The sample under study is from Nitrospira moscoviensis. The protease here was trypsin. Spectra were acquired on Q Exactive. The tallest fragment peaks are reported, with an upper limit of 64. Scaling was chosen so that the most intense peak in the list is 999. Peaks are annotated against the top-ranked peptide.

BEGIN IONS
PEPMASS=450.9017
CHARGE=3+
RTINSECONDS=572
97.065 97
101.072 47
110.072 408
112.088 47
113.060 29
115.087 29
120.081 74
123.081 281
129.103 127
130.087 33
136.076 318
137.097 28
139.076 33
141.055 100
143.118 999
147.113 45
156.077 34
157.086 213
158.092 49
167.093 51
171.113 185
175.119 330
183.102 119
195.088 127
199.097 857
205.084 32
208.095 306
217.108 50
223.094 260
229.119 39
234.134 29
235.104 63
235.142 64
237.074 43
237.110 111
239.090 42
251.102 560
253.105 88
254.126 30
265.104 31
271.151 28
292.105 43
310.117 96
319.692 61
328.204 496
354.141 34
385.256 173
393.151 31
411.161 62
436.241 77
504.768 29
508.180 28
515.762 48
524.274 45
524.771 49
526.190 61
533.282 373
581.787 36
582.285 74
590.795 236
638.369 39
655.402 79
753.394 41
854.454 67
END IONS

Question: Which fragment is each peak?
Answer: immonium H at 110.072 | immonium R-NH3 at 112.088 | a2 at 143.118 | y1-NH3 at 158.092 | internal GH-CO at 167.093 | b2 at 171.113 | y1 at 175.119 | internal GH at 195.088 | internal NR at 271.151 | internal DGH at 310.117 | y5-NH3 2+ at 319.692 | y5 2+ at 328.204 | internal HTD at 354.141 | y3 at 385.256 | internal DGHT at 411.161 | y7 2+ at 436.241 | y8 2+ at 504.768 | y9-H2O 2+ at 524.274 | y9-NH3 2+ at 524.771 | y9 2+ at 533.282 | y10-H2O 2+ at 581.787 | y10-NH3 2+ at 582.285 | y10 2+ at 590.795 | y5-NH3 at 638.369 | y5 at 655.402 | y7-NH3 at 854.454

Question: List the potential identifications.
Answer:
* AVDGHTDNRPIR: 0.99

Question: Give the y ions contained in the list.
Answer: y1, y3, y5, y7, y8, y9 and y10.